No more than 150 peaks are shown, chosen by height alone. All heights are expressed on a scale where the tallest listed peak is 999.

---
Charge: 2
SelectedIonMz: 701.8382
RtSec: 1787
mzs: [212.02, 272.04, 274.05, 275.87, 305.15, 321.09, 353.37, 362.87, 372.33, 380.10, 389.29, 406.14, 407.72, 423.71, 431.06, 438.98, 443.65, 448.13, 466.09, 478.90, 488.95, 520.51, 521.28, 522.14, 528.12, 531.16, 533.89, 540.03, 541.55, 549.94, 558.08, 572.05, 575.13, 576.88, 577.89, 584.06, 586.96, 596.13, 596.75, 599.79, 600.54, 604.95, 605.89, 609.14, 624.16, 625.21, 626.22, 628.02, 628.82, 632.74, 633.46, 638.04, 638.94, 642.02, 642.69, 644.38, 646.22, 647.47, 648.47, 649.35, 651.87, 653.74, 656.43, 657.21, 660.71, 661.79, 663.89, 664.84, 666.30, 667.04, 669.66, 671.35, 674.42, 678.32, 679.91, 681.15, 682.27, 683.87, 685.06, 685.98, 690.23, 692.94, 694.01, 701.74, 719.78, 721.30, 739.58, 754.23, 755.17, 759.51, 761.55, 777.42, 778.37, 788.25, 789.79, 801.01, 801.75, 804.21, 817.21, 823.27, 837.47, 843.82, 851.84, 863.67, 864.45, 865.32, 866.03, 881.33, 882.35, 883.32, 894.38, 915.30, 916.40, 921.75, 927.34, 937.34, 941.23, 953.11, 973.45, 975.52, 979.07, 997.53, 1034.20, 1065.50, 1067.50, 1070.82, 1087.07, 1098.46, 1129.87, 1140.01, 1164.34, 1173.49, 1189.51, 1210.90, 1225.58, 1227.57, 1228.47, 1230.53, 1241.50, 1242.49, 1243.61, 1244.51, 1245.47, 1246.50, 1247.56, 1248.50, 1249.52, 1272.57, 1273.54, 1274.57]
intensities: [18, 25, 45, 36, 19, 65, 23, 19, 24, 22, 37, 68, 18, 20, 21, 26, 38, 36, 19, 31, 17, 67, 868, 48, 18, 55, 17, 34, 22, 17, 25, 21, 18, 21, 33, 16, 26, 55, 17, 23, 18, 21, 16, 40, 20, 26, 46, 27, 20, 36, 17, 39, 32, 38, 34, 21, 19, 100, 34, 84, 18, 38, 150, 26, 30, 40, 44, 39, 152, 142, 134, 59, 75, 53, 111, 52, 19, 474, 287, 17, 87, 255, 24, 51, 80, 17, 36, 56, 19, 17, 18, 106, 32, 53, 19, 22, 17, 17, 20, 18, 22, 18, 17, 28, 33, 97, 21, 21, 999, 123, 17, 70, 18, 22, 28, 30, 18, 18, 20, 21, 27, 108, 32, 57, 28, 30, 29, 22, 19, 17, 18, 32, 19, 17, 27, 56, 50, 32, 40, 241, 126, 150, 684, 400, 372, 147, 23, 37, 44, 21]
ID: (tmtpro)-TDQQC(cam)QYR (almost certain, 99%)
Cleavages seen: 6 of 7
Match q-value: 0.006
Protein match: Myb-related protein B (MYBL2, P10244)
Position in protein: 65-72
Observed mass: 1401.662 Da
Peak identities: 521.28 [b2], 522.14 [b2 iso1], 626.22 [y4], 649.35 [b3], 692.94 [parent-H2O 2+], 777.42 [b4], 778.37 [b4 iso1], 865.32 [y6-NH3], 882.35 [y6], 883.32 [y6 iso1], 937.34 [b5], 997.53 [y7], 1065.50 [b6]

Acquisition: The sample under study is from Homo sapiens. Biotin-labelled proteins captured on streptavidin magnetic beads, eluted by boiling, digested, TMT labelled, peptides fractionated; LC-MS/MS on Q Exactive Orbitrap. Recorded for this sample: strain: HEK293; material: streptavidin pulldown of cell lysate; extract: biotinylated proteins (BASU proximity labelling, streptavidin enrichment); mixed conditions: ZIKV sfRNA-BoxB or control RNA motif, Zika virus or mock infection. The peptides come from proteins digested with trypsin. Mass spectrometer Q Exactive HF, fragmentation CID. Low-resolution MS/MS; allow 0.5 m/z on fragment masses.